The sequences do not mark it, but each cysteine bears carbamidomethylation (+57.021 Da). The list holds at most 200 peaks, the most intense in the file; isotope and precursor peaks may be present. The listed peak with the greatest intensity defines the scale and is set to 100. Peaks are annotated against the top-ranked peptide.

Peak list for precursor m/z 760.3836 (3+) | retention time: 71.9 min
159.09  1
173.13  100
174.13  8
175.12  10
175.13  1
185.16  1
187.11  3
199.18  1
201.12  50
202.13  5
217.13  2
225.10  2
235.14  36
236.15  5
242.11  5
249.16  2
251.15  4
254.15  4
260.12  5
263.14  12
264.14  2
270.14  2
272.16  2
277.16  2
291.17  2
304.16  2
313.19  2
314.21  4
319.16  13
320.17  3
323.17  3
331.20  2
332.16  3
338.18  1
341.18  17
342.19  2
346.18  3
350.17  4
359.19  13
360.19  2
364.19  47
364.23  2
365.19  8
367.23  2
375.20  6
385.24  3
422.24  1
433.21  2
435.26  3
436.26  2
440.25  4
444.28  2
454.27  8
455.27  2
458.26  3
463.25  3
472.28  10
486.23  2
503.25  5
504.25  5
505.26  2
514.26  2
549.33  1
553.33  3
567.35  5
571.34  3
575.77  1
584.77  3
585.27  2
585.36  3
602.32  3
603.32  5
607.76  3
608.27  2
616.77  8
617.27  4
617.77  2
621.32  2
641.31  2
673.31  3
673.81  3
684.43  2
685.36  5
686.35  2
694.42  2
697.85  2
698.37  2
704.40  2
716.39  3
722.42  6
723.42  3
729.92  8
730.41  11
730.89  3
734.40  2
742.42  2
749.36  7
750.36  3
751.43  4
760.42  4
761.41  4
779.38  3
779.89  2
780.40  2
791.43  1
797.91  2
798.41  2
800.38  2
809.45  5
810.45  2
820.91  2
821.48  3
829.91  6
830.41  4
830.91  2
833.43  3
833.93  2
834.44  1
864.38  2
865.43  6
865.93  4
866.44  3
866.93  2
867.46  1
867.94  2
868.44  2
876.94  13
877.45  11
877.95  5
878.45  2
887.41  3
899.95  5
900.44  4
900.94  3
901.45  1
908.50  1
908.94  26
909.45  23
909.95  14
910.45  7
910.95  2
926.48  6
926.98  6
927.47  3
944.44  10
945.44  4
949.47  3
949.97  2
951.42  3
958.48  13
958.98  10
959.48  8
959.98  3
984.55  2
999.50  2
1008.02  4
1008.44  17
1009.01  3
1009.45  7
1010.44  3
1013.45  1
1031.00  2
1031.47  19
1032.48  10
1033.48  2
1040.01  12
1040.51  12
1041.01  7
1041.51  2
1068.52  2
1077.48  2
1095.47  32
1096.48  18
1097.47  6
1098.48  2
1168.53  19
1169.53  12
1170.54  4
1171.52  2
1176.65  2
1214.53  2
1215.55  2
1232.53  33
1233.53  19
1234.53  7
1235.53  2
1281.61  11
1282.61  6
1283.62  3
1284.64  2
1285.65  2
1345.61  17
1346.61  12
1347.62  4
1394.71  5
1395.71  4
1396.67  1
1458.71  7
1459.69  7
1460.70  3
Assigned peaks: y1 at 175.12, y2 at 304.16, y3 at 375.20, y4 at 503.25, y5 at 602.32, y6 at 749.36, y7 at 864.38, y8 at 951.42, y9 at 1008.44, y10 at 1095.47, y11 at 1232.53, y11^2 at 616.77, y12 at 1345.61, y12^2 at 673.31, y14^2 at 779.38, y15^2 at 829.91, y16^2 at 865.43, y17^2 at 908.94, y18^2 at 958.48, y19^2 at 1040.01, b2 at 201.12, b3 at 364.19, b4 at 463.25, b6 at 621.32, y4-NH3 at 486.23, y6-CH4SO at 685.36, y7-CH4SO at 800.38, y9-CH4SO at 944.44, y10-CH4SO at 1031.47, y11-CH4SO at 1168.53, y11-H2O at 1214.53, y11-CH4SO^2 at 584.77, y11-H2O^2 at 607.76, y12-CH4SO at 1281.61, y12-CH4SO^2 at 641.31, y13-CH4SO at 1394.71, y15-CH4SO^2 at 797.91, y15-H2O^2 at 820.91, y16-CH4SO^2 at 833.43, y17-CH4SO^2 at 876.94, y17-H2O^2 at 899.95, y18-CH4SO^2 at 926.48, y18-H2O^2 at 949.47, y19-CH4SO^2 at 1008.02, y19-H2O^2 at 1031.00, b3-H2O at 346.18, a2 at 173.13, a4 at 435.26, internal-VS at 187.11, internal-HS at 225.10, internal-YV-CO at 235.14, internal-SAT-H2O at 242.11, internal-LY-CO at 249.16, internal-LH at 251.15, internal-ATV-H2O at 254.15, internal-SAT at 260.12, internal-YV at 263.14, internal-ATV at 272.16, internal-LY at 277.16, internal-TVI at 314.21, internal-LHS-H2O at 320.17, internal-YVS-H2O at 332.16, internal-LHS at 338.18, internal-YVS at 350.17, internal-VSAT at 359.19, internal-ATVI at 385.24, a2 M+1 at 174.13, b2 M+1 at 202.13, internal-YV-CO M+1 at 236.15, internal-YV M+1 at 264.14, internal-VSAT M+1 at 360.19, b3 M+1 at 365.19, y11-CH4SO^2 M+1 at 585.27, y11-H2O^2 M+1 at 608.27, y11^2 M+1 at 617.27, y11^2 M+2 at 617.77, y12^2 M+1 at 673.81, y6 M+1 at 750.36, y14^2 M+1 at 779.89, y14^2 M+2 at 780.40, y15-CH4SO^2 M+1 at 798.41, y16-CH4SO^2 M+1 at 833.93, y16-CH4SO^2 M+2 at 834.44, y16^2 M+1 at 865.93, y16^2 M+2 at 866.44, y17-CH4SO^2 M+1 at 877.45, y17-CH4SO^2 M+2 at 877.95, y17-CH4SO^2 M+3 at 878.45, y17^2 M+1 at 909.45, y17^2 M+2 at 909.95, y17^2 M+3 at 910.45, y18-CH4SO^2 M+1 at 926.98, y9-CH4SO M+1 at 945.44, y18-H2O^2 M+1 at 949.97, y18^2 M+1 at 958.98, y18^2 M+2 at 959.48, y18^2 M+3 at 959.98, y9 M+1 at 1009.45, y9 M+2 at 1010.44, y10-CH4SO M+1 at 1032.48, y10-CH4SO M+2 at 1033.48, y19^2 M+1 at 1040.51, y19^2 M+2 at 1041.01, y19^2 M+3 at 1041.51, y10 M+1 at 1096.48, y11-CH4SO M+1 at 1169.53, y11-CH4SO M+2 at 1170.54, y11 M+1 at 1233.53, y11 M+2 at 1234.53, y11 M+3 at 1235.53, y12-CH4SO M+1 at 1282.61, y12-CH4SO M+2 at 1283.62, y12 M+1 at 1346.61, y12 M+2 at 1347.62, y13-CH4SO M+1 at 1395.71
Best match: SLYVSATVILHSGSDM(ox)VQAER, 99%
Modifications: oxidation on M16
Calculated mass: 2278.1263 Da
Error: +1.2 ppm
From protein: Complement C3 (C3, P01024)
Protein's organism: Homo sapiens
Observed mass: 2278.129 Da

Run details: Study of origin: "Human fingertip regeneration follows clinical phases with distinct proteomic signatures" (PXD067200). The sample under study is from Homo sapiens. The sample: material: wound fluid; clinical group: fingertip amputation wound; treatment: silicone finger cap. The proteins underwent trypsin digestion. For these measurements the instrument was Q Exactive HF.